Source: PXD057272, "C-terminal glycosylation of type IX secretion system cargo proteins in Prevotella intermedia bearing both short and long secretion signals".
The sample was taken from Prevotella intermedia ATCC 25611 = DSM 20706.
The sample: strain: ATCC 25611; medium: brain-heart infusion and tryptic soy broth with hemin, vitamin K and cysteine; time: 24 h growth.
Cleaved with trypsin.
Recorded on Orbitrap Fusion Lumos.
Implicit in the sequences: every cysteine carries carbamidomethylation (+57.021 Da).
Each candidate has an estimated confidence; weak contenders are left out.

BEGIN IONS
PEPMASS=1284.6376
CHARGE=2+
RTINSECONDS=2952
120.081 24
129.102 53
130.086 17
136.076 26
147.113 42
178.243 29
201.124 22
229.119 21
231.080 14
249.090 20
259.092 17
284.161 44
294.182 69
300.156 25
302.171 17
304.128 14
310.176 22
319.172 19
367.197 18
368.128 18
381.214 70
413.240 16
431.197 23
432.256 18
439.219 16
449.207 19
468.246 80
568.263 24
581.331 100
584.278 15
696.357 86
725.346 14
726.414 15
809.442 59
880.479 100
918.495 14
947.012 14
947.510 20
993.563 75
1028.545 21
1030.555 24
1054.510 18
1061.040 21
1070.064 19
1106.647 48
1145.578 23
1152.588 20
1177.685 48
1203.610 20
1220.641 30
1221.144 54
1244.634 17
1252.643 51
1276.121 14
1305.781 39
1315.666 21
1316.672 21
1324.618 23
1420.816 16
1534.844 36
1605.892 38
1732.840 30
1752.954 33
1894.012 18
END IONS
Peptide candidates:
#1 VTTM[Oxidation]YGM[Oxidation]FANDKALLALDLSSFK, 99%
Formula: C115H182N26O36S2
Theoretical neutral mass: 2567.2651 Da
Explained intensity: 68%
Fragment annotation: F immonium 120.081 | y1-H2O 129.102 | y1-NH3 130.086 | Y immonium 136.076 | y1 147.113 | b2 201.124 | int. LD 229.119 | int. TM[Oxidation]-H2O 231.080 | int. TM[Oxidation] 249.090 | b3-H2O 284.161 | y2 294.182 | int. ALD 300.156 | b3 302.171 | int. M[Oxidation]YG 368.128 | y3 381.214 | int. LALD 413.240 | b4-H2O 431.197 | b4 449.207 | y4 468.246 | y5 581.331 | y6 696.357 | y7 809.442 | y8 880.479 | y9 993.563 | y10 1106.647 | y11 1177.685 | parent-CH4SO++ 1252.643 | parent-NH3++ 1276.121 | y12 1305.781 | y13 1420.816 | y14 1534.844 | y15 1605.892 | y16 1752.954